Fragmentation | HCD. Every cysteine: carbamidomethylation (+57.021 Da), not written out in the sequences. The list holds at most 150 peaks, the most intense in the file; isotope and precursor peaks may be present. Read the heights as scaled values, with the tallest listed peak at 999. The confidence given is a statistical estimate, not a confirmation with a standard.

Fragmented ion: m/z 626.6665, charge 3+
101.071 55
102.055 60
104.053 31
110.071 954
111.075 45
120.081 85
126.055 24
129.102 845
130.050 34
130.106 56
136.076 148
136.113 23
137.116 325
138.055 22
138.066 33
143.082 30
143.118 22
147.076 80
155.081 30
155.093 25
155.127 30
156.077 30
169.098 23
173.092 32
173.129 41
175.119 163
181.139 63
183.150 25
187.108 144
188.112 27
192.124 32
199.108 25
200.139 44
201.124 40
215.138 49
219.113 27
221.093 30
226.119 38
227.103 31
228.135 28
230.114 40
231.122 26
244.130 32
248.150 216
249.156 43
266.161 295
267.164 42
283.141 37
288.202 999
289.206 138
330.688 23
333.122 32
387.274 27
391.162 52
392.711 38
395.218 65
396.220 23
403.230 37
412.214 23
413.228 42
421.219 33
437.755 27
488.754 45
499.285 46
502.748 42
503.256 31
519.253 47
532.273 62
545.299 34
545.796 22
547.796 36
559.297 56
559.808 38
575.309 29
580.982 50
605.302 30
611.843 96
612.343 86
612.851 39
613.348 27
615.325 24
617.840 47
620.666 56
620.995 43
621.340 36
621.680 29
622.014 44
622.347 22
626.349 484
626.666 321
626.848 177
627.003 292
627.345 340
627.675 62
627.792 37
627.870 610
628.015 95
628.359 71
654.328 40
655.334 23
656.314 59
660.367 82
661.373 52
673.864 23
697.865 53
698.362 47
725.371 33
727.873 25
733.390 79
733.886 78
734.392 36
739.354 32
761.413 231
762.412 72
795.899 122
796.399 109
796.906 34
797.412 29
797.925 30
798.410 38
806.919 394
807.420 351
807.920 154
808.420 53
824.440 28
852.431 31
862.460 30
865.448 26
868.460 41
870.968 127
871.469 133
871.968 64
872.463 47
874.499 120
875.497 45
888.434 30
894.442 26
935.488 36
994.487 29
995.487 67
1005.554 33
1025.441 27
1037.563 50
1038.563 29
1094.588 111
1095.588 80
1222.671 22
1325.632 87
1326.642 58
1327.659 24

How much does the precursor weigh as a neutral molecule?
1876.978 Da. Working: subtract the proton mass 1.00728 from the m/z, then multiply by 3.

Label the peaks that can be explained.
175.119 y1+; 288.202 y2+; 403.230 y3+; 532.273 y4+; 660.367 y5+; 330.688 y5++; 761.413 y6+; 874.499 y7+; 437.755 y7++; 1037.563 y8+; 1094.588 y9+; 547.796 y9++; 1222.671 y10+; 611.843 y10++; 697.865 y12++; 733.390 y13++; 806.919 y14++; 870.968 y15++; 580.982 y15+++; 266.161 b2+; 413.228 b3+; 656.314 b6+; 392.711 b7++; 421.219 b8++; 502.748 b9++; 559.297 b10++; 673.864 b12++; 795.899 b14++; 798.410 y14-NH3++; 862.460 y15-NH3++; 248.150 b2-H2O+; 395.218 b3-H2O+; 412.214 b8-H2O++; 620.666 prec-H2O+++; 626.666 prec+++; 215.138 int LT; 219.113 int FA; 221.093 int GY; 244.130 int DK; 391.162 int FAGD; 102.055 E immonium; 110.071 H immonium; 120.081 F immonium; 136.076 Y immonium; 111.075 H immonium iso1; 249.156 b2-H2O+ iso1; 267.164 b2+ iso1; 289.206 y2+ iso1; 396.220 b3-H2O+ iso1; 612.343 y10++ iso1; 627.003 prec+++ iso1; 661.373 y5+ iso1; 698.362 y12++ iso1; 733.886 y13++ iso1; 734.392 y13++ iso2; 762.412 y6+ iso1; 796.399 b14++ iso1; 796.906 b14++ iso2; 797.412 b14++ iso3; 807.420 y14++ iso1; 807.920 y14++ iso2; 808.420 y14++ iso3; 871.469 y15++ iso1; 871.968 y15++ iso2; 872.463 y15++ iso3; 875.497 y7+ iso1; 1038.563 y8+ iso1; 1095.588 y9+ iso1

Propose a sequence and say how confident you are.
1) HKFAGDKGYLTKEDLR (firm, 99%)